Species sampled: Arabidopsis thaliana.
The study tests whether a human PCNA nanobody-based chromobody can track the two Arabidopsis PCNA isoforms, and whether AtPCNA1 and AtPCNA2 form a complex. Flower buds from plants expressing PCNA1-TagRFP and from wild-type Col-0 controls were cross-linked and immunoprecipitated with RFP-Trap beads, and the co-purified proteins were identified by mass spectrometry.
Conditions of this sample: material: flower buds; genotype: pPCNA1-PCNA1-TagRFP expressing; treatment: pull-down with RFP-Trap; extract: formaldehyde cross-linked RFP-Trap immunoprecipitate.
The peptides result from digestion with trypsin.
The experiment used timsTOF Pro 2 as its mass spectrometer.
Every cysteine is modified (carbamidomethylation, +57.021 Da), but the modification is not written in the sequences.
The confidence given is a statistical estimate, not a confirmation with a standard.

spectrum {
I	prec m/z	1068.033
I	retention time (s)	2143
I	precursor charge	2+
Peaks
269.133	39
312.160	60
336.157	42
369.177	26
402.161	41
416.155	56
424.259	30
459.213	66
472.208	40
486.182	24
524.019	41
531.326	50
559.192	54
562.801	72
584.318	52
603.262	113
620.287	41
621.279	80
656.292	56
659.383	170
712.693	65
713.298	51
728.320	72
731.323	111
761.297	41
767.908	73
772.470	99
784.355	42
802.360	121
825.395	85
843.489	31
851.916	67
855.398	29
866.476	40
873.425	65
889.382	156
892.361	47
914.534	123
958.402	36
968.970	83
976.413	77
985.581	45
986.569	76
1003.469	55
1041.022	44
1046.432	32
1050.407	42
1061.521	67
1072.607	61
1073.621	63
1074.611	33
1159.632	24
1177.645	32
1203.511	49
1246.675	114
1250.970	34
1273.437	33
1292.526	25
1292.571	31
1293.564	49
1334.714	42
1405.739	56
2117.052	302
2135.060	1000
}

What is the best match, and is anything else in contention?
{"VTEEGSQASSSSAAAIQGLSVR": "99%"}

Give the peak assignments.
y5 = 531.326 | y6 = 659.383 | y7 = 772.470 | y8 = 843.489 | y9 = 914.534 | y10 = 985.581 | y11 = 1072.607 | y12 = 1159.632 | y13 = 1246.675 | b4 = 459.213 | b6 = 603.262 | b7 = 731.323 | b8 = 802.360 | b9 = 889.382 | b10 = 976.413 | b14 = 1292.571 | b3-H2O = 312.160 | b7-H2O = 713.298 | b8-H2O = 784.355 | b10-H2O = 958.402 | b11-NH3 = 1046.432 | b13-H2O = 1203.511 | p = 2135.060 | int EGSQ = 402.161 | b14 13C = 1293.564

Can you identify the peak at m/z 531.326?
The ion observed at m/z 531.326 is y5. It represents the last 5 residues (GLSVR), charge 1+.

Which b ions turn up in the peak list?
b4, b6, b7, b8, b9, b10 and b14.

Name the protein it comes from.
Eukaryotic translation initiation factor 3 subunit M (F14P3.15, Q8W4A0), residues 396 to 417; the same sequence is also encoded elsewhere (other genes: 1).

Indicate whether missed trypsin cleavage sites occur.
None present.